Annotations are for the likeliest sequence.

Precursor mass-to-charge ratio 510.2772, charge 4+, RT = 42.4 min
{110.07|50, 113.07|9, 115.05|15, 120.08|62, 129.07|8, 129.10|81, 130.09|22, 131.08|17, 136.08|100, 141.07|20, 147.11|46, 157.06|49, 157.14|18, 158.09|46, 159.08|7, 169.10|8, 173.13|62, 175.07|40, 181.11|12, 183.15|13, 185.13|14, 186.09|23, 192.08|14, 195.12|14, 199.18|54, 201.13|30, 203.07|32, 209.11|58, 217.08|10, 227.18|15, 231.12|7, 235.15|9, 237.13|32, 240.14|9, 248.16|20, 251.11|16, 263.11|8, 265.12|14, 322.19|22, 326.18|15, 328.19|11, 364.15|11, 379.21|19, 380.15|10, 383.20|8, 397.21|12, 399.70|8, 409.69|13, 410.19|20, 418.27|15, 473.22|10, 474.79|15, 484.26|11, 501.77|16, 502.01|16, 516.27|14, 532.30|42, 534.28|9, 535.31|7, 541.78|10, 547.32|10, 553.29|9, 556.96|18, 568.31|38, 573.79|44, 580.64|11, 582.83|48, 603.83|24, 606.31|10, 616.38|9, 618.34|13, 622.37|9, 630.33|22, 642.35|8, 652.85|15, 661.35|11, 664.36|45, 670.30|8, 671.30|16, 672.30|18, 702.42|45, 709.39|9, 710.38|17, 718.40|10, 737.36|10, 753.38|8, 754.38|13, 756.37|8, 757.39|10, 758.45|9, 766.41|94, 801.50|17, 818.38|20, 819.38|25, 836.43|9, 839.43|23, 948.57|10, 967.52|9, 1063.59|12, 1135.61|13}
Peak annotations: 110.07 = imm. H; 129.10 = y1-H2O; 130.09 = y1-NH3; 136.08 = imm. Y; 147.11 = y1; 158.09 = a2; 186.09 = b2; 201.13 = y4-NH3++; 240.14 = int(APA); 248.16 = y2; 322.19 = int(LAH); 326.18 = int(PLD); 379.21 = y10+++; 397.21 = int(PLDA); 418.27 = y4; 484.26 = y8++; 556.96 = y15+++; 568.31 = y10++; 580.64 = y16+++; 603.83 = y11++; 618.34 = y17+++; 661.35 = y12++; 710.38 = y6; 766.41 = y14++; 839.43 = y7; 967.52 = y8; 1135.61 = y10
Possible sequences:
  NALAHPLDAPAKEYEGLTK | high
Modifications: none | Molecular formula: C91H144N24O29 | Share of listed intensity explained: 37% | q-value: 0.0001 | Source protein: GntR family transcriptional regulator (RAK27_00780, A0AAW9JU21) | Species: Carnobacterium maltaromaticum | Observed mass: 2037.080 Da | Residues the ladder does not order: N1-A2, P6-L7, P10-A11, Y14-E15, G16-L17

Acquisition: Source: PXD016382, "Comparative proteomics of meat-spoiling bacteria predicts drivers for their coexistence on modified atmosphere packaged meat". Sample details: material: bacterial cells; medium: meat simulation medium; time: exponential growth phase. Enzymatic digestion was performed using trypsin. Precursors were fragmented using HCD; instrument: Q Exactive HF-X.